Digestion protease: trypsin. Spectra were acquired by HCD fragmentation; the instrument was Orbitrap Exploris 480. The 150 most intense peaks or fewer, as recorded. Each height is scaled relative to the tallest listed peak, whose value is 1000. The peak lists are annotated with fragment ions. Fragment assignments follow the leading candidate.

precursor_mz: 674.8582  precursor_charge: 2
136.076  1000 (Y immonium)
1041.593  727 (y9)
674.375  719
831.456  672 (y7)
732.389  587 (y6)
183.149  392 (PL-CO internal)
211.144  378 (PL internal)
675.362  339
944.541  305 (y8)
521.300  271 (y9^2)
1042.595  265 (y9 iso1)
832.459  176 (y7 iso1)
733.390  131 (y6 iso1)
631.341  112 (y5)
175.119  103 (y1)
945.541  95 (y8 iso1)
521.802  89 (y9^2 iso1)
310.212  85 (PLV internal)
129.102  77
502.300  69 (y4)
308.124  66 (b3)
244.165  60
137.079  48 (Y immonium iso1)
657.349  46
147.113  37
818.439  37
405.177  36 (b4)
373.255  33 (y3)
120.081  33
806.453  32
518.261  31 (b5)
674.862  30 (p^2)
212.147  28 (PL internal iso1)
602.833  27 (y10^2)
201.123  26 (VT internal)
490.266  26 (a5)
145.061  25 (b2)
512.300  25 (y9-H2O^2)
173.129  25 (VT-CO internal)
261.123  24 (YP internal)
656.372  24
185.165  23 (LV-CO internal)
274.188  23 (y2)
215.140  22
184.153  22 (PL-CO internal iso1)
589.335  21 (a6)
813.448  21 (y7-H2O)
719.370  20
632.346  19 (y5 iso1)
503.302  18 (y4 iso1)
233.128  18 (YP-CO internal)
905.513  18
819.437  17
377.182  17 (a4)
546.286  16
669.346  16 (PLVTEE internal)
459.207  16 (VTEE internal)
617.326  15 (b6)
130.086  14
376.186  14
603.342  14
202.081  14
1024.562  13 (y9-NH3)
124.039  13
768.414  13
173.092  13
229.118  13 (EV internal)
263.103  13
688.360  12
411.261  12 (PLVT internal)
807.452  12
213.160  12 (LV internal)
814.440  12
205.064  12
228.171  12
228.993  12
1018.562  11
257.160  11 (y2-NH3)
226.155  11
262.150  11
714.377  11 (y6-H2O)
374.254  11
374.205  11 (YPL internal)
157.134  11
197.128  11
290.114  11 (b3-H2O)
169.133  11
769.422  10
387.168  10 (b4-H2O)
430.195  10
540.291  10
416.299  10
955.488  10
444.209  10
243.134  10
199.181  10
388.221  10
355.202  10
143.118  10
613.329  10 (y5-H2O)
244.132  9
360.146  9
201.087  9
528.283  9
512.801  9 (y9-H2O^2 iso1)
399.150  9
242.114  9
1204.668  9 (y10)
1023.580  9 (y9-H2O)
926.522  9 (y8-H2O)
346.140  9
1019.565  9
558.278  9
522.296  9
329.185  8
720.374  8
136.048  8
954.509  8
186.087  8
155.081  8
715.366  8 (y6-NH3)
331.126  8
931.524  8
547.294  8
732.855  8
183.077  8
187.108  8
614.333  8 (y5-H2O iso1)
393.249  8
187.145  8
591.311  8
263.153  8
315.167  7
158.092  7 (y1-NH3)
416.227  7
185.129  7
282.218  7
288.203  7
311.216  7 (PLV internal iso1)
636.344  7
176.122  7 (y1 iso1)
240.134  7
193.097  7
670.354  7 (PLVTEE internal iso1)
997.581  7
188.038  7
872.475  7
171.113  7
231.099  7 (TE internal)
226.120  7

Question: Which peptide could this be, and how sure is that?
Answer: SGYPLVTEEVVR (99%)

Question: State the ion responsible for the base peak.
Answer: m/z 136.076, ion Y immonium, the immonium ion of tyrosine.